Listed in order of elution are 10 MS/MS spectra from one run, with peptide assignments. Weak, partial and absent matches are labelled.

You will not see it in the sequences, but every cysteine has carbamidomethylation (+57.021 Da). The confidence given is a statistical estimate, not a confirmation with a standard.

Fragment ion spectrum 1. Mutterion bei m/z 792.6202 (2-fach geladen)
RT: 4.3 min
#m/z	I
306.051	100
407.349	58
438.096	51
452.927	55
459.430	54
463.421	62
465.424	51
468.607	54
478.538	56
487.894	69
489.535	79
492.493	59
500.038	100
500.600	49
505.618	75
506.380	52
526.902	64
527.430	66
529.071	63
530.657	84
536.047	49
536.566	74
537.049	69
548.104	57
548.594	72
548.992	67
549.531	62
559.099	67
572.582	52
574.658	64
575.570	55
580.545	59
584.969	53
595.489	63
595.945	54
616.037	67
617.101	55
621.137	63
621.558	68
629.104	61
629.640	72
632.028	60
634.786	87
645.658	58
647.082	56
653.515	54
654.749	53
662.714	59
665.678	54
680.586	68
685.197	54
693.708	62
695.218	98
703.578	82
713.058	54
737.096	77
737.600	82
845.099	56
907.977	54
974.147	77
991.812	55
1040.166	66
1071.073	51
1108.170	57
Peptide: unknown
Observed mass: 1583.226 Da

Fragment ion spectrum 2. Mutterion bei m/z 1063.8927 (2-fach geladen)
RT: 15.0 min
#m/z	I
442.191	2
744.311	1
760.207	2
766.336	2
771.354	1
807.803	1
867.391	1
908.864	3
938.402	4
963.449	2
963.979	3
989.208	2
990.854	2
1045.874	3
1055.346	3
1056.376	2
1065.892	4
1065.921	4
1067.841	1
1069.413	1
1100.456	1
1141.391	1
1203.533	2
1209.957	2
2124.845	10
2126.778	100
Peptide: no confident match
Observed mass: 2125.771 Da

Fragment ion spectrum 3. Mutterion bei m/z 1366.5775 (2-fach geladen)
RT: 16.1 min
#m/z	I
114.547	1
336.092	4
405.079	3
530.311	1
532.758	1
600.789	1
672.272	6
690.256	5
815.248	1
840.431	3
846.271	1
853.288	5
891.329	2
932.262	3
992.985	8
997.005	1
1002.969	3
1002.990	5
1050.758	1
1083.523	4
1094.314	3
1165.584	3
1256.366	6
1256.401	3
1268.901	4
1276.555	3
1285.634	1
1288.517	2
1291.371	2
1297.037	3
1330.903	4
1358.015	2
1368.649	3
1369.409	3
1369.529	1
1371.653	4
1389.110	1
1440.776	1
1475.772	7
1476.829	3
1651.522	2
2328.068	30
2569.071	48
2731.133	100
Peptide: not identified
Observed mass: 2731.140 Da

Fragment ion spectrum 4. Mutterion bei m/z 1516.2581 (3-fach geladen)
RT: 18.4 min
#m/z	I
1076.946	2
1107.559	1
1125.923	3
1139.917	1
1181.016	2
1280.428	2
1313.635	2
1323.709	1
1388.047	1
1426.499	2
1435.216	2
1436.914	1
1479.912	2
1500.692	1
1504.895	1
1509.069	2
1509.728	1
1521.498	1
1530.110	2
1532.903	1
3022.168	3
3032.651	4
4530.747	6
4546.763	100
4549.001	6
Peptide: no reliable match
Observed mass: 4545.752 Da

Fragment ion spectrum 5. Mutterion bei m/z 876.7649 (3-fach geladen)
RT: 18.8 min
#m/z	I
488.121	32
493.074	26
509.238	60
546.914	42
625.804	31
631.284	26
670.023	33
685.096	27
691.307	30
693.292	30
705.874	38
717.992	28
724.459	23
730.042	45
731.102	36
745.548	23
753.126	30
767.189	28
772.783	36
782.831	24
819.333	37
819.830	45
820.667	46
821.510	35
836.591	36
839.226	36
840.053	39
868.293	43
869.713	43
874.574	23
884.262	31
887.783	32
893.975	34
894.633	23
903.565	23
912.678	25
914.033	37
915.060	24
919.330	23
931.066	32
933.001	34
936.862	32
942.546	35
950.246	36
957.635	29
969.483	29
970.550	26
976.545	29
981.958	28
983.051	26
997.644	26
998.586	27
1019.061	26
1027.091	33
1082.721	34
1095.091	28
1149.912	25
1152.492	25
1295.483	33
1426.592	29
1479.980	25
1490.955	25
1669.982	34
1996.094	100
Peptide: unknown
Observed mass: 2627.273 Da

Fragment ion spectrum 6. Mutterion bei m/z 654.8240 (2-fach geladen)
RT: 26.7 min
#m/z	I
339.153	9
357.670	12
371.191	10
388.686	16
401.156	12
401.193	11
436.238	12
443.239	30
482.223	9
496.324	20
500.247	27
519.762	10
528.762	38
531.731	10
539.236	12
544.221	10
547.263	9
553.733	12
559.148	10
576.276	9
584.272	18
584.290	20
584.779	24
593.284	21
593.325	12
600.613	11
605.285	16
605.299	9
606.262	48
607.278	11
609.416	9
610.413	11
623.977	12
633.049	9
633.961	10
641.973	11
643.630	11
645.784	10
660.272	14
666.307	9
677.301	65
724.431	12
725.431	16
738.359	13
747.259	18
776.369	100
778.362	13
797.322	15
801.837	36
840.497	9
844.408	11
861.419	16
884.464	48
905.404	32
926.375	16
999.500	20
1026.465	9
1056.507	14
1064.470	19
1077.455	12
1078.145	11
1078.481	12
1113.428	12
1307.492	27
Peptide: unassigned
Observed mass: 1307.633 Da

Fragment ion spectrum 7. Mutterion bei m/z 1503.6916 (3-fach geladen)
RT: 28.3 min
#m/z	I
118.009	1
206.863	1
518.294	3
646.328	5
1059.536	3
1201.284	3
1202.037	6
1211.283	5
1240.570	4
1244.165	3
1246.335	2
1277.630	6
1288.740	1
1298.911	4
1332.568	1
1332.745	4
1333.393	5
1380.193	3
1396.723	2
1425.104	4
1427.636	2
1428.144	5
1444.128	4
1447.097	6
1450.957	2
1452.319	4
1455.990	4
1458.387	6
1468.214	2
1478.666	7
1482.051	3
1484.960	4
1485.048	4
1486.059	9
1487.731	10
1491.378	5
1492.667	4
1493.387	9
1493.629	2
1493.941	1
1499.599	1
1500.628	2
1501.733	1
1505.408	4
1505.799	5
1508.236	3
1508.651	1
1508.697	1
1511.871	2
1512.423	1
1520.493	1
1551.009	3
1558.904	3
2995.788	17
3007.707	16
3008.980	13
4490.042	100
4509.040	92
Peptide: no confident match
Observed mass: 4508.053 Da

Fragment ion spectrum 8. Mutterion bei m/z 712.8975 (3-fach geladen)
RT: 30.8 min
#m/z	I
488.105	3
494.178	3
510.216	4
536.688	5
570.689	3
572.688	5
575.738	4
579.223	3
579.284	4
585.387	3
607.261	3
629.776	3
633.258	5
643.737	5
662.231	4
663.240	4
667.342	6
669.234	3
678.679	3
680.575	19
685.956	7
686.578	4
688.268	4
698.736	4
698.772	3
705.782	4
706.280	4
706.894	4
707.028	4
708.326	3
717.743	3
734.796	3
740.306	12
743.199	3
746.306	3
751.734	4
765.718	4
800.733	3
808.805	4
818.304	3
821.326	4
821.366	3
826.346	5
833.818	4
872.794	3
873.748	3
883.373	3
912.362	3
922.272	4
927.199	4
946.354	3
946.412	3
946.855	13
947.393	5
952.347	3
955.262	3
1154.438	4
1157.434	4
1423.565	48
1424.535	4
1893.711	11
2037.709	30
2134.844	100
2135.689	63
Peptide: unidentified
Observed mass: 2135.671 Da

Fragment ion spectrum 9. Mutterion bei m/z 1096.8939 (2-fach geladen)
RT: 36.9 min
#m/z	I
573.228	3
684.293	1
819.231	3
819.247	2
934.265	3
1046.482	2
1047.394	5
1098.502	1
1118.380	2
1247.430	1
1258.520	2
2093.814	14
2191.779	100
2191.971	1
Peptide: unidentified
Observed mass: 2191.773 Da

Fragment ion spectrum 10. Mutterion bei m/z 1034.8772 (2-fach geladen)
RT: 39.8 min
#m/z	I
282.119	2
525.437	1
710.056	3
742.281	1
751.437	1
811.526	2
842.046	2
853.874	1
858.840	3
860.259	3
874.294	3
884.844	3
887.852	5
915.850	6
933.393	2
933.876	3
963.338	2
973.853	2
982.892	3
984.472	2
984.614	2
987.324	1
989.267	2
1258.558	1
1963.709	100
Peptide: none found
Observed mass: 2067.740 Da

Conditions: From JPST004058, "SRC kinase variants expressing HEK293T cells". Organism: Homo sapiens. Recorded for this sample: strain: HEK293T; material: cell lysate; extract: TiO2 phosphopeptide enrichment. Enzymatic digestion was performed using trypsin.